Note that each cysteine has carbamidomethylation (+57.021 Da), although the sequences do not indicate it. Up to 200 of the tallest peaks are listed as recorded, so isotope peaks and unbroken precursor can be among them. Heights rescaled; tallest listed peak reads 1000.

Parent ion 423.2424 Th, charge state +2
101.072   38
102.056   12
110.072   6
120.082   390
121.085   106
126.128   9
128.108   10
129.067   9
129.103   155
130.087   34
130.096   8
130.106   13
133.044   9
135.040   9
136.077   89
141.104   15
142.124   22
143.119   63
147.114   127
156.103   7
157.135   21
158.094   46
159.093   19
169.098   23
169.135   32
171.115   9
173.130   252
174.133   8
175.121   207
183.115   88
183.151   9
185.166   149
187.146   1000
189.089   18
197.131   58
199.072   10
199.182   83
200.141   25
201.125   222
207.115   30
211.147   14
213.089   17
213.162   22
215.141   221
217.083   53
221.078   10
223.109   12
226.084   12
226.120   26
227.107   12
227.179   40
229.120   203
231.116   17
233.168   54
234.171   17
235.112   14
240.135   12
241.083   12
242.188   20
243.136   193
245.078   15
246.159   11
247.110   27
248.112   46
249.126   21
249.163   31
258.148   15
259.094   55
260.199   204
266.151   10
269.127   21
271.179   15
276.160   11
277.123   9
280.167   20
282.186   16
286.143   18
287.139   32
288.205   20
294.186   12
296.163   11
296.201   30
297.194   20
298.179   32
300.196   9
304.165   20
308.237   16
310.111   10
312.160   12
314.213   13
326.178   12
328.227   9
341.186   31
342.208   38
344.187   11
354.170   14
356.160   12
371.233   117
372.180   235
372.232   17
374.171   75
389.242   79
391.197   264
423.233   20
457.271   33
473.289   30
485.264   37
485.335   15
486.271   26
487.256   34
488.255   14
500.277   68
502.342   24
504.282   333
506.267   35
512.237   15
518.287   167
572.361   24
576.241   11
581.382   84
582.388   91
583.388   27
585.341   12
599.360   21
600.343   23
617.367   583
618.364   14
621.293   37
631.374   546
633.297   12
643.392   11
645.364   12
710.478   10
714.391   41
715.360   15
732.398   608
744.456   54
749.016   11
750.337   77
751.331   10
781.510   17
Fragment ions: imm(E) (102.056), y1-NH3 (158.094), y1 (175.121), a2 (201.125), b2 (229.120), y2-NH3 (287.139), y2 (304.165), a3 (314.213), b3 (342.208), y3-NH3 (374.171), y3 (391.197), y4-H2O (486.271), y4-NH3 (487.256), y4-NH3 isotope (488.255), y4 (504.282), y5-H2O (599.360), y5-NH3 (600.343), y5 (617.367), y6-H2O (714.391), y6 (732.398)
Putative IDs: {"IDLLSER": "very high, 99%"}
Mods: none
Mass error: +5.7 ppm
Explained intensity: 30%

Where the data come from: For digestion, trypsin was used. Instrument = Orbitrap Fusion Lumos; fragmentation = HCD.